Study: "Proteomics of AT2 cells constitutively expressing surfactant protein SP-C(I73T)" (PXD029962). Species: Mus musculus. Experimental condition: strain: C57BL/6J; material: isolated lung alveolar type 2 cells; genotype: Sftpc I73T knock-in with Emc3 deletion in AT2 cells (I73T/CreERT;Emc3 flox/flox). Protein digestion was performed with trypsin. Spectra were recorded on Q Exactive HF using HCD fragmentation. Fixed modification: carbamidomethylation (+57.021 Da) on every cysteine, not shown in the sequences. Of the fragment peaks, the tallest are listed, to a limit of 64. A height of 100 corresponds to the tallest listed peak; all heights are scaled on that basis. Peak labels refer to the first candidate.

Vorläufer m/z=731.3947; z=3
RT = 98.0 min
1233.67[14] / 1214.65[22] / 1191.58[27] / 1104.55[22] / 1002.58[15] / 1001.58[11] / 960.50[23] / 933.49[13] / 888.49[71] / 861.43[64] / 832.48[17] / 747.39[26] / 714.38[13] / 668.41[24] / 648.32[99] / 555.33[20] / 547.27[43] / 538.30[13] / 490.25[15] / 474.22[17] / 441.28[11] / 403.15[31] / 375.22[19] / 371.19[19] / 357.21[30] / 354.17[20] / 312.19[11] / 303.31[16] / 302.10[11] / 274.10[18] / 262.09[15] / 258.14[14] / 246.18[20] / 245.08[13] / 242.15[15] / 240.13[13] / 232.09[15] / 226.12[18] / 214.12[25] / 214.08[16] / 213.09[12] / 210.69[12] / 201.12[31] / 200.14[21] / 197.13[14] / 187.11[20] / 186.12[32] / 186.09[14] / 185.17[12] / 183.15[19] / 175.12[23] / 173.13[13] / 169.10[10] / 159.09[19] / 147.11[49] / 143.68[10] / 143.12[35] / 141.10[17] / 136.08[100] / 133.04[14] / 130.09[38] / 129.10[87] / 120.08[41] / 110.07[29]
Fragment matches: 120.08 = b3-H2O++ | 129.10 = y1-H2O+ | 130.09 = y1-NH3+ | 136.08 = imm(Y) | 147.11 = y1+ | 169.10 = internal SV-H2O | 173.13 = internal IS-CO | 186.09 = internal AN | 186.12 = internal VN-CO | 187.11 = internal SV | 200.14 = b2+ | 201.12 = internal IS | 214.08 = internal SGS-H2O | 214.12 = internal VN | 232.09 = internal SGS | 240.13 = b3-NH3+ | 242.15 = internal AGL | 245.08 = internal DE | 246.18 = y2+ | 258.14 = internal GIS | 274.10 = internal TGD | 302.10 = internal GDE | 357.21 = y3-H2O+ | 375.22 = y3+ | 403.15 = internal TGDE | 441.28 = b5+ | 490.25 = y4+ | 538.30 = b6-NH3+ | 547.27 = y5+ | 555.33 = b6+ | 648.32 = y6+ | 668.41 = b7+ | 714.38 = b15-H2O++ | 747.39 = y7+ | 861.43 = y8+ | 888.49 = b9+ | 960.50 = y9+ | 1001.58 = b10+ | 1104.55 = y11+ | 1191.58 = y12+ | 1214.65 = b13-H2O+
Hits:
1. KAGLANLYGISGSVNVTGDEVK (0.99)
Modifications: none
Molecular formula: C95H158N26O33
Calculated monoisotopic mass: 2191.1485 Da
Mass error: +6.3 ppm
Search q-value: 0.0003
Species: Mus musculus
Measured neutral mass: 2191.162 Da
Order not shown by the fragments: K1-A2, G3-A5, Y8-G9, G12-S13